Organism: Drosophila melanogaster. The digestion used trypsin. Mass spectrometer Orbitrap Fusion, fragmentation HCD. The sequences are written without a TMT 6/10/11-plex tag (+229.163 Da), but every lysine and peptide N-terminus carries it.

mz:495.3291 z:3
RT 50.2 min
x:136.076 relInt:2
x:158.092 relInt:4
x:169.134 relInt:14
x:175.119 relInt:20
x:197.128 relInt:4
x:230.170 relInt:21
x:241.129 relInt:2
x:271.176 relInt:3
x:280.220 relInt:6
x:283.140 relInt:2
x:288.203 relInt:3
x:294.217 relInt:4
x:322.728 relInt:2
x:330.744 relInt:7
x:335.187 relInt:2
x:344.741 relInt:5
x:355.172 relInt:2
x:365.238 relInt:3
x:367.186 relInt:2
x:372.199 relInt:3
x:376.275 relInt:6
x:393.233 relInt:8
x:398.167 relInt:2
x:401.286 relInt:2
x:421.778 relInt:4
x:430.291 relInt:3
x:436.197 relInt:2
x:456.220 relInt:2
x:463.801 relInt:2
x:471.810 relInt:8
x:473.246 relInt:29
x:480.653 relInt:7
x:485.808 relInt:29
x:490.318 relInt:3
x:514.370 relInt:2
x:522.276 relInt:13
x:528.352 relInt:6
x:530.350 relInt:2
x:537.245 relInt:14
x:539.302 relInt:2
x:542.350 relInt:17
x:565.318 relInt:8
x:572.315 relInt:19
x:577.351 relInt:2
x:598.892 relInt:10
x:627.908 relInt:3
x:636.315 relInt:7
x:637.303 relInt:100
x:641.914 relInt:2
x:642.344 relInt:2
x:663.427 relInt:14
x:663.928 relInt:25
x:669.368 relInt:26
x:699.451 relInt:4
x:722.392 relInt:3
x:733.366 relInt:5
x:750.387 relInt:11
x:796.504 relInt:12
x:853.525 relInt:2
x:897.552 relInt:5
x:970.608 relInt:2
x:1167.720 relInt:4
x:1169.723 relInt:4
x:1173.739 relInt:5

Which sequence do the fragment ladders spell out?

Given a precursor m/z of 495.3291 and a charge of 3+, the neutral mass equals 1482.965 Da.

y series read C-terminus first; origin at water plus a proton (19.018):
y1 175.119: +156.101 = R
y2 288.203: +113.084 = L/I
y3 401.286: +113.083 = L/I
y4 514.370: +113.084 = L/I
y6 699.451: +185.081 = a gap consistent with A + N, or G + Q
y7 796.504: +97.053 = P
y8 897.552: +101.048 = T
Gap between the last y ion and the whole peptide (MH+): 586.42 = K(+229.16) with the terminal +229.16

Combined: KTP<185.081>LLLR. These steps give only the mass of each gap. Read L as L or I.

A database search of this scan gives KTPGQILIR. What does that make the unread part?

- GQ: calculated 185.080, observed 185.081
The whole peptide comes to 1482.965 Da, against 1482.965 measured.

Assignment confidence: high
Matched peaks: y1-NH3 (158.092) | y1 (175.119) | whole tag (230.170) | y2-NH3 (271.176) | int PGQ (283.140) | y2 (288.203) | b1++ (294.217) | b2++ (344.741) | y3 (401.286) | b4++ (421.778) | b5++ (485.808) | y4 (514.370) | b6++ (542.350) | b7++ (598.892) | y6 (699.451) | y7 (796.504) | y8 (897.552) | b5 (970.608)